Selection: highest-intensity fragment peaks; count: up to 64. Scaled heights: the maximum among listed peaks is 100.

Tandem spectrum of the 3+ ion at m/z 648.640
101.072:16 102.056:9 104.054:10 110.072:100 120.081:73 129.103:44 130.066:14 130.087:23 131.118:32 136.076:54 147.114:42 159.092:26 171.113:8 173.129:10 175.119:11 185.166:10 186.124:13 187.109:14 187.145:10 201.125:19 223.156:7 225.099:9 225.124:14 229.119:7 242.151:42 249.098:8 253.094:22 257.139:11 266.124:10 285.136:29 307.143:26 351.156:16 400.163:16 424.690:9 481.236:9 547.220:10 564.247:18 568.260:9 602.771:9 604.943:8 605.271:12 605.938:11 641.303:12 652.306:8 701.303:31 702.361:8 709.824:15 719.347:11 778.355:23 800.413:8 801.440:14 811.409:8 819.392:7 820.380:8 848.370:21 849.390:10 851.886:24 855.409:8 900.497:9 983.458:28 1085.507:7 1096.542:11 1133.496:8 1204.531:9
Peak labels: 147.11 = y1; 307.14 = y2; 564.25 = y4; 701.30 = y5; 351.16 = y5 2+; 848.37 = y6; 424.69 = y6 2+; 481.24 = y7 2+; 1133.50 = y9; 1204.53 = y10; 602.77 = y10 2+; 652.31 = y11 2+; 709.82 = y12 2+; 778.36 = y13 2+; 851.89 = y14 2+; 568.26 = y14 3+; 242.15 = b2; 641.30 = b5; 811.41 = b7; 983.46 = b9; 1096.54 = b10; 819.39 = b14 2+; 129.10 = y1-H2O; 130.09 = y1-NH3; 547.22 = y4-NH3; 225.12 = b2-NH3; 171.11 = internal VA; 201.13 = internal DI-CO; 225.10 = internal HD-CO; 229.12 = internal DI; 253.09 = internal HD; 257.14 = internal FH-CO; 266.12 = internal HQ; 285.14 = internal FH; 400.16 = internal FHD; 101.07 = imm(Q); 110.07 = imm(H); 120.08 = imm(F)
Proposed peptides:
1. LQFHDVAGDIFHQQ(deam)C(cam)K, 80%
2. LQFHDVAGDIFHQ(deam)QC(cam)K, 20%
The doubt is over which residue is modified.
Protein: Glucose-6-phosphate 1-dehydrogenase (G6PD, P11413); Protein's organism: Homo sapiens; Measured neutral mass: 1942.898 Da

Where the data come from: Sample organism: Homo sapiens. Fragmentation type: HCD.